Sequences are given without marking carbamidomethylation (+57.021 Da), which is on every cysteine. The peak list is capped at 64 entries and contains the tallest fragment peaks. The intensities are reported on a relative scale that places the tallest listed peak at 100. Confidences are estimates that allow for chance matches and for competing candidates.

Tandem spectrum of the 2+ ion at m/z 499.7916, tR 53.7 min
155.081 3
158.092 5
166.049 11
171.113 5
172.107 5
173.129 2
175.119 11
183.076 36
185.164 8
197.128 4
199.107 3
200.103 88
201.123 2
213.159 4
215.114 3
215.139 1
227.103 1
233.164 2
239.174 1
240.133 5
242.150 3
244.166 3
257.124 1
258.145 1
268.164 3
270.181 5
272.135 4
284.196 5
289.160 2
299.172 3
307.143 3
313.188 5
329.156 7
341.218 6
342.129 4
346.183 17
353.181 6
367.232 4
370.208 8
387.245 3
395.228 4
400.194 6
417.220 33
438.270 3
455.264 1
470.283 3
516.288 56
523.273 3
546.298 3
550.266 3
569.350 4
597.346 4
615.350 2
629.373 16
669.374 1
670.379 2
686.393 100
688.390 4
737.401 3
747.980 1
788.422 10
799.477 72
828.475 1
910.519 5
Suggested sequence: no peptide assigned

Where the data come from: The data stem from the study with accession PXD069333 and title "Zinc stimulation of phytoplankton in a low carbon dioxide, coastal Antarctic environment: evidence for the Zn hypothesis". Recorded for this sample: organism: marine phytoplankton community (marine metagenome); material: seawater particulate biomass on GFF filter; setting: coastal Antarctic surface ocean, shipboard incubation; treatment: unamended control. Protease for the digest: trypsin. The instrument in this experiment was Orbitrap Fusion.